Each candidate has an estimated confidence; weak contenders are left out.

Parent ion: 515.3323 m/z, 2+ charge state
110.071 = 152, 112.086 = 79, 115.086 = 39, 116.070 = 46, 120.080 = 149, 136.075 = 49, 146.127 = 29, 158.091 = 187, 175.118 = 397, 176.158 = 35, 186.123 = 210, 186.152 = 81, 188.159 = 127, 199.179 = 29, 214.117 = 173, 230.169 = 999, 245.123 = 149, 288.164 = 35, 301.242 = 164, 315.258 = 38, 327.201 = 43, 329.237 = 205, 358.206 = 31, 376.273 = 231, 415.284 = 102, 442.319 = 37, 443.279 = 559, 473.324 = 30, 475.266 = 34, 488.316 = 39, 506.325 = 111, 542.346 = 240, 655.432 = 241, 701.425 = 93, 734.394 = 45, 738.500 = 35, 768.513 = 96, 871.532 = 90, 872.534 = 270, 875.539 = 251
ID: (tmt)-VNVLLSR
Confidence in the match: confident, 99%
Chemical formula: C43[13C]4H85N12[15N]O12; Precursor mass error: -4.3 ppm; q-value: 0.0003; Stretches of unproven order: none
Annotated peaks: [(112.086, "R-NH3 immonium"), (158.091, "y1-NH3+"), (175.118, "y1+"), (186.123, "internal NV-CO"), (214.117, "internal NV"), (230.169, "intact tag"), (245.123, "y2-NH3+"), (301.242, "a1+"), (327.201, "internal NVL"), (329.237, "b1+"), (358.206, "y3-NH3+"), (415.284, "a2+"), (443.279, "b2+"), (488.316, "y4+"), (506.325, "p-H2O++"), (542.346, "b3+"), (655.432, "b4+"), (701.425, "y6+"), (768.513, "b5+")]

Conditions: Organisms in this study: Mus musculus and Rattus norvegicus. The protease used was trypsin. Spectra from Q Exactive HF.